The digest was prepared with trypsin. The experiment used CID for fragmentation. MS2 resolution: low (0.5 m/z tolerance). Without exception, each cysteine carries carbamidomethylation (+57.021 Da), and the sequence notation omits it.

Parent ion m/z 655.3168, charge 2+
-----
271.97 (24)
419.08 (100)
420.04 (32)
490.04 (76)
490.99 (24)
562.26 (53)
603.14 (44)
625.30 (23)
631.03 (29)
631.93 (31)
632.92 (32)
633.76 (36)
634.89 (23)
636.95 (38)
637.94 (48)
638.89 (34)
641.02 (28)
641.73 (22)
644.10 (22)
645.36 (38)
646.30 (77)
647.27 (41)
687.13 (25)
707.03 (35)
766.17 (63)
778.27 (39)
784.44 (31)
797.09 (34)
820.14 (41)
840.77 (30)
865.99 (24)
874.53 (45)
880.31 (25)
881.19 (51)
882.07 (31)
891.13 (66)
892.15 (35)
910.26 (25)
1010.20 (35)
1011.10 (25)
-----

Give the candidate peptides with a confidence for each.
* ADIEDYLASQGK, 99%

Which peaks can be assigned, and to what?
419.08: y4; 490.04: y5; 603.14: y6; 766.17: y7; 881.19: y8; 1010.20: y9; 562.26: y10²⁺; 707.03: b6; 820.14: b7; 891.13: b8; 271.97: a3; 646.30: parent-H2O²⁺; 420.04: y4 M+1; 490.99: y5 M+1; 882.07: y8 M+1; 892.15: b8 M+1; 1011.10: y9 M+1

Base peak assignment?
What appears at m/z 419.08 is y4, namely the last 4 residues (SQGK), charge 1+.

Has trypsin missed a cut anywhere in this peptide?
Count: 0.

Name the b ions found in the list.
b6, b7 and b8.